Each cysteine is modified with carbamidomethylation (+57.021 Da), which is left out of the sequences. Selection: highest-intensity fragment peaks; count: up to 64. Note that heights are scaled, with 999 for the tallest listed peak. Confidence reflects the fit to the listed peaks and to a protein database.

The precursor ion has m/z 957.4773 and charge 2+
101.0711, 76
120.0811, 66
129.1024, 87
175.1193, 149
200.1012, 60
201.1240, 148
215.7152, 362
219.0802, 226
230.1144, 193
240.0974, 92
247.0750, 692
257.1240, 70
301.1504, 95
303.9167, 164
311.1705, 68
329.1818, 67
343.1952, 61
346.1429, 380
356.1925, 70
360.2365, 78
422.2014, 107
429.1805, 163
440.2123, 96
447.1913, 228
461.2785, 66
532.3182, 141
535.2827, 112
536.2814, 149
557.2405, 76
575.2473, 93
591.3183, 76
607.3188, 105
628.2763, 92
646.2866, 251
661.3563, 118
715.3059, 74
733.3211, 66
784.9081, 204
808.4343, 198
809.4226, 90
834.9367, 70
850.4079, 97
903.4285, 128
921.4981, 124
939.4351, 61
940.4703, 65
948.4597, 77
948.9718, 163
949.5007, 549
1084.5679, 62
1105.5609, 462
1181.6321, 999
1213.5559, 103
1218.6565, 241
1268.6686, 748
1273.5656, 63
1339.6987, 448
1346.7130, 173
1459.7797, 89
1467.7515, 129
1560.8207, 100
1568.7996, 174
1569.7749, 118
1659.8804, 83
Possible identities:
1. DMVTQASPYLFEATGKR - 99%
Calculated monoisotopic mass: 1912.9353 Da
Error: +2.5 ppm
Cleavages seen: 14 of 16
Source protein: Calcium-activated chloride channel regulator 1 (Clca1, Q9D7Z6)
Neutral mass: 1912.940 Da
Annotated peaks:
101.0711, 76 imm Q
120.0811, 66 imm F
129.1024, 87 unknown
175.1193, 149 y1
200.1012, 60 internal QA
201.1240, 148 internal VT
215.7152, 362 unknown
219.0802, 226 a2
230.1144, 193 internal TQ
240.0974, 92 unknown
247.0750, 692 b2
257.1240, 70 unknown
301.1504, 95 internal TQA
303.9167, 164 unknown
311.1705, 68 internal VTQ-18
329.1818, 67 internal VTQ
343.1952, 61 unknown
346.1429, 380 b3
356.1925, 70 unknown
360.2365, 78 y3
422.2014, 107 unknown
429.1805, 163 b4-18
440.2123, 96 unknown
447.1913, 228 b4
461.2785, 66 y4
532.3182, 141 y5
535.2827, 112 unknown
536.2814, 149 unknown
557.2405, 76 b5-18
575.2473, 93 b5
591.3183, 76 y10^2
607.3188, 105 unknown
628.2763, 92 b6-18
646.2866, 251 b6
661.3563, 118 y6
715.3059, 74 b7-18
733.3211, 66 b7
784.9081, 204 y14^2
808.4343, 198 y7
809.4226, 90 unknown
834.9367, 70 unknown
850.4079, 97 unknown
903.4285, 128 unknown
921.4981, 124 y8
939.4351, 61 unknown
940.4703, 65 unknown
948.4597, 77 prec-18^2
948.9718, 163 prec-17^2
949.5007, 549 unknown
1084.5679, 62 y9
1105.5609, 462 unknown
1181.6321, 999 y10
1213.5559, 103 unknown
1218.6565, 241 unknown
1268.6686, 748 y11
1273.5656, 63 unknown
1339.6987, 448 y12
1346.7130, 173 unknown
1459.7797, 89 unknown
1467.7515, 129 y13
1560.8207, 100 unknown
1568.7996, 174 y14
1569.7749, 118 unknown
1659.8804, 83 unknown

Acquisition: The sample was prepared from Mus musculus. Experimental condition: genotype: wild type; health: healthy. Proteolysis was carried out with trypsin. MS instrument: Q Exactive HF-X | fragmentation: HCD.